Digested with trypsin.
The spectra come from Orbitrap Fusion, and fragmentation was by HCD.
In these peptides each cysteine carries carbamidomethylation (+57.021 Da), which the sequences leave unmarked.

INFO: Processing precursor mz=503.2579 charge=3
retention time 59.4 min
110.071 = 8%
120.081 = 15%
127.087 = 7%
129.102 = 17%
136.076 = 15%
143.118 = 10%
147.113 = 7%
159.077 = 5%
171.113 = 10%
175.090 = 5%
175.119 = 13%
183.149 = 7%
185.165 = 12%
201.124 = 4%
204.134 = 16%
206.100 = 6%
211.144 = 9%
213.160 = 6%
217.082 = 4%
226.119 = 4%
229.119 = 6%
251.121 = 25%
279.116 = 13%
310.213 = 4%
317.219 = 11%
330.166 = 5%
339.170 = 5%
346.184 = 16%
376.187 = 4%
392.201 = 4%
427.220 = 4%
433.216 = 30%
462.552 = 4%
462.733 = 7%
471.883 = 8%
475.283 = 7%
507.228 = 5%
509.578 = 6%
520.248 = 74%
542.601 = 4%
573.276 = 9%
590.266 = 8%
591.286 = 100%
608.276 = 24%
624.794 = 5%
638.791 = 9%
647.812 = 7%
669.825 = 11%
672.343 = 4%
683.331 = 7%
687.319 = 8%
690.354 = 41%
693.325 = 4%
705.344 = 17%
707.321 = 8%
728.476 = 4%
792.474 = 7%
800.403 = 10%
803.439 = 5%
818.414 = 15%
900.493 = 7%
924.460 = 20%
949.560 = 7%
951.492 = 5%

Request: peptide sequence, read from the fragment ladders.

A precursor at m/z 503.2579 with charge 3+ means a neutral mass of 1506.752 Da.

y series, reading in from the C-terminus, initial value water plus a proton (19.018):
y1 175.119: +156.101 = R
y3 346.184: +171.065 = possibly G + N
y4 433.216: +87.032 = S
y5 520.248: +87.032 = S
y6 591.286: +71.038 = A
y7 690.354: +99.068 = V
y8 803.439: +113.085 = L/I
y9 900.493: +97.054 = P
The gap from the last y ion to the whole peptide (MH+) is 607.27, which corresponds to an unresolved gap

Stepping through the b ions from the N-terminus, beginning from a proton (1.007):
b2 279.116: +278.109 = possibly D + Y, or F + M
b3 392.201: +113.085 = L/I
b4 507.228: +115.027 = D
b5 608.276: +101.048 = T
b7 818.414: +210.138 = possibly L/I + P

Combined: <gap 278.109>LDTPLVASS<gap 171.065>R. These steps give only the mass of each gap. Each L may be isoleucine.

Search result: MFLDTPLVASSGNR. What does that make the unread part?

278.109 = MF (calculated 278.109)
171.065 = GN (calculated 171.064)
Peptide mass: 1506.750 Da (calculated).

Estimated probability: 99%
Marked peaks: immonium F (120.081), int. VA-CO (143.118), int. AS (159.077), int. VA (171.113), y1 (175.119), int. PL-CO (183.149), int. LV-CO (185.165), int. LD-CO (201.124), int. PL (211.144), int. LV (213.160), int. DT (217.082), int. LD (229.119), a2 (251.121), b2 (279.116), int. PLV (310.213), int. LDT (330.166), y3 (346.184), int. FLD (376.187), b3 (392.201), int. LDTP (427.220), y4 (433.216), b4 (507.228), y5 (520.248), y6-H2O (573.276), b5-H2O (590.266), y6 (591.286), b5 (608.276), y7-H2O (672.343), b6-H2O (687.319), y7 (690.354), b7-H2O (800.403), y8 (803.439), b7 (818.414), y9 (900.493)